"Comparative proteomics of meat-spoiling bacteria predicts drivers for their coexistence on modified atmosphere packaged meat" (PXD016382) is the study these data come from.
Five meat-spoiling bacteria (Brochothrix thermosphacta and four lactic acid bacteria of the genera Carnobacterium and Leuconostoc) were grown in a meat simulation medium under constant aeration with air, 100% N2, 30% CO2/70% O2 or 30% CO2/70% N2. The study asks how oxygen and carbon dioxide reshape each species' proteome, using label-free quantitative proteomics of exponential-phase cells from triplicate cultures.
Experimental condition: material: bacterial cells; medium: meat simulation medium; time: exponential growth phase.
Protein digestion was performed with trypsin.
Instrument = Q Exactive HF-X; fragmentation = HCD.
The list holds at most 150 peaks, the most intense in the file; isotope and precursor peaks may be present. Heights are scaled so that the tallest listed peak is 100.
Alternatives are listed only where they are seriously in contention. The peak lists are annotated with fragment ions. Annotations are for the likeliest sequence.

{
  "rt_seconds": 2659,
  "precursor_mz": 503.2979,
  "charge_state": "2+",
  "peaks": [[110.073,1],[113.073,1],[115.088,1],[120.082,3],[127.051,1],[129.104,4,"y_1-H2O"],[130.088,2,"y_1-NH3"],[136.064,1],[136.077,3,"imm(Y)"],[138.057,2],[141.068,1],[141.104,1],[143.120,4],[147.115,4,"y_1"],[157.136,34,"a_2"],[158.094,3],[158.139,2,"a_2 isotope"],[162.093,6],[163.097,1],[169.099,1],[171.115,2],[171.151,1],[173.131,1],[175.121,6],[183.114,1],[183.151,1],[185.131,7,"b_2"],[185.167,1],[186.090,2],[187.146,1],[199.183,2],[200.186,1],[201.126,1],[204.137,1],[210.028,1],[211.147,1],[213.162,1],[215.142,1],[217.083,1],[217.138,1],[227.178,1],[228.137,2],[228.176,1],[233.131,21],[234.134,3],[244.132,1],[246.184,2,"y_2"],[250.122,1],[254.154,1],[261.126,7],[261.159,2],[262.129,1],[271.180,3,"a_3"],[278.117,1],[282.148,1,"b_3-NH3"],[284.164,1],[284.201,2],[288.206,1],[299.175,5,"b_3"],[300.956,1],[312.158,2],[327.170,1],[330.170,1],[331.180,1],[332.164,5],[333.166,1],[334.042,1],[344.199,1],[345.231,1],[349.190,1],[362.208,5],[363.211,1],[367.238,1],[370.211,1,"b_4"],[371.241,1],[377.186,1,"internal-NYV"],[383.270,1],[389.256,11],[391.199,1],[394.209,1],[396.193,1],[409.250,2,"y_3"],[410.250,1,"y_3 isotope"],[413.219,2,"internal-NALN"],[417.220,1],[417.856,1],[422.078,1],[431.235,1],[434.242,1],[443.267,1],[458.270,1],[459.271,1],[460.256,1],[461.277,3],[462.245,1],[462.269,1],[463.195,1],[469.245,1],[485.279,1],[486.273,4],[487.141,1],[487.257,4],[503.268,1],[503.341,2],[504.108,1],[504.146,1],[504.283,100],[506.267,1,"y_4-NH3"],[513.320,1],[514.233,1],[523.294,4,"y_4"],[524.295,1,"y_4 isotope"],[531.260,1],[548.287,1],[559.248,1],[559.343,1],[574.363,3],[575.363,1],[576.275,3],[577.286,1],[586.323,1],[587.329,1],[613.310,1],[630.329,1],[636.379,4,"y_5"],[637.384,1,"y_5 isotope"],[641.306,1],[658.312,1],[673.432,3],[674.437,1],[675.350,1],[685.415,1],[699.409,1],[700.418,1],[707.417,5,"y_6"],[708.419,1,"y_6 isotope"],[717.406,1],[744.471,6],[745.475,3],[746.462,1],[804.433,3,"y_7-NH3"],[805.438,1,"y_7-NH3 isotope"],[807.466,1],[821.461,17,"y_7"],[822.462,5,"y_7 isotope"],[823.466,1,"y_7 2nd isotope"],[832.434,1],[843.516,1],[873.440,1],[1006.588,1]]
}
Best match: AINALNYVK
P(correct): 99%
Lower-ranked matches: -
Mods: none; Theoretical neutral mass: 1004.5655 Da; Precursor error: +15.7 ppm; Cleavages seen: 7 of 8; Precursor neutral mass: 1004.581 Da